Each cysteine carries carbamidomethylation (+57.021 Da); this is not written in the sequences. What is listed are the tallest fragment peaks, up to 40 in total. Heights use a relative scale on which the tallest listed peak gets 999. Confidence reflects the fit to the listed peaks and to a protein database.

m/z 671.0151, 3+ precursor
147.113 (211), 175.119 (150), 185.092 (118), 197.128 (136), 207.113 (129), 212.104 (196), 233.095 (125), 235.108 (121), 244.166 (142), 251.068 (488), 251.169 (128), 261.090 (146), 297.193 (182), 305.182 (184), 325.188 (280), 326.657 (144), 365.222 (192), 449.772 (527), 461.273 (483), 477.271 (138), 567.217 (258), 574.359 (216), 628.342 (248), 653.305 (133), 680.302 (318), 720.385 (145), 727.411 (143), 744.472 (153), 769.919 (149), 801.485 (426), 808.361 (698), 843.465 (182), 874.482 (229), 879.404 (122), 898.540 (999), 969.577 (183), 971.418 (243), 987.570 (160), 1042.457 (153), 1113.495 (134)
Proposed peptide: AEHNDLQYAAPGGLIGVGTK
Est. probability: 99%
Elemental formula: C88H139N25O29
Calculated mass: 2010.0171 Da
Share of listed intensity explained: 62%
Neutral mass: 2010.023 Da
Residues whose order the peaks leave open: A1-D5, G13-L14, G16-V17, G18-T19
Peak annotations: 147.113 y(1), 207.113 int. YA-CO, 212.104 int. PGG, 235.108 int. YA, 305.182 y(3), 325.188 int. PGGL, 449.772 y(10)++, 461.273 y(5), 567.217 b(5), 574.359 y(6), 680.302 b(6), 744.472 y(8), 801.485 y(9), 808.361 b(7), 898.540 y(10), 969.577 y(11), 971.418 b(8), 1042.457 b(9), 1113.495 b(10)

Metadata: The material is from Homo sapiens. Recorded for this sample: material: colon mucosa biopsy (sigmoid); clinical group: ulcerative colitis (non-inflamed tissue); method: nanoLC C18, Q Exactive Plus, positive DDA, label-free. Dissociation method: HCD.